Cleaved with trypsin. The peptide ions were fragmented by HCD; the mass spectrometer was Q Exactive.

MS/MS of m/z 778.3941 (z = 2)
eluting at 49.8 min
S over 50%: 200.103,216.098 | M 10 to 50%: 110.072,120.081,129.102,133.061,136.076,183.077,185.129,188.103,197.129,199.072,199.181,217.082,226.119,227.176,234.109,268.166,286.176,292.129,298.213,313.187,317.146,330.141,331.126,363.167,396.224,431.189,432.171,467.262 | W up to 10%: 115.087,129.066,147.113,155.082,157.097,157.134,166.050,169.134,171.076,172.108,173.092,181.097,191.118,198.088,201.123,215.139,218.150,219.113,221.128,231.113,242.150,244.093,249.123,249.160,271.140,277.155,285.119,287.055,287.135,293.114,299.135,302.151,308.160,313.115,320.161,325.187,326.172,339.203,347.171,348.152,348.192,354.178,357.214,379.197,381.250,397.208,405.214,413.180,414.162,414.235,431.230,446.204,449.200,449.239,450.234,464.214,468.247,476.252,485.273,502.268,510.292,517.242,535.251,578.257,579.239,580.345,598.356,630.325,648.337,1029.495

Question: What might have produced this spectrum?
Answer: AQLTALYQAFTNTN
How sure: 0.99
Other candidates: none

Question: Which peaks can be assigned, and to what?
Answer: immonium F = 120.081; y1+ = 133.061; immonium Y = 136.076; internal TA-H2O = 155.082; internal AL-CO = 157.134; a2+ = 172.108; internal TA = 173.092; b2-NH3+ = 183.077; internal AL = 185.129; internal AF-CO = 191.118; internal LT-H2O = 197.129; b2+ = 200.103; internal LT = 215.139; y2-H2O+ = 216.098; y2-NH3+ = 217.082; internal AF = 219.113; internal FT-CO = 221.128; internal FT-H2O = 231.113; y2+ = 234.109; internal QL = 242.150; internal FT = 249.123; internal LY-CO = 249.160; internal LTA-H2O = 268.166; internal LY = 277.155; internal LTA = 286.176; internal YQ = 292.129; internal TNT-H2O = 299.135; internal AFT-H2O = 302.151; b3+ = 313.187; internal TNT = 317.146; internal AFT = 320.161; y3-H2O+ = 330.141; y3-NH3+ = 331.126; internal QAF = 347.171; y3+ = 348.152; internal ALY = 348.192; internal YQA = 363.167; b4-H2O+ = 396.224; b4-NH3+ = 397.208; internal LYQ = 405.214; b4+ = 414.235; y4-H2O+ = 431.189; y4-NH3+ = 432.171; y4+ = 449.200; internal TALY = 449.239; internal FTNT = 464.214; b5-H2O+ = 467.262; b5-NH3+ = 468.247; internal ALYQ = 476.252; b5+ = 485.273; y5-H2O+ = 578.257; y5-NH3+ = 579.239; b6-H2O+ = 580.345; b6+ = 598.356

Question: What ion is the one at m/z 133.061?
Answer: mz=133.061; ion=y1+; description=the last residue (N), charge 1+

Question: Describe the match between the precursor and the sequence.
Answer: The calculated m/z is 778.3912, so the error is +3.7 ppm.

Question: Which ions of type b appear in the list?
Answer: b2, b3, b4, b5 and b6.

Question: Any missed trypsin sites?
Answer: It has none.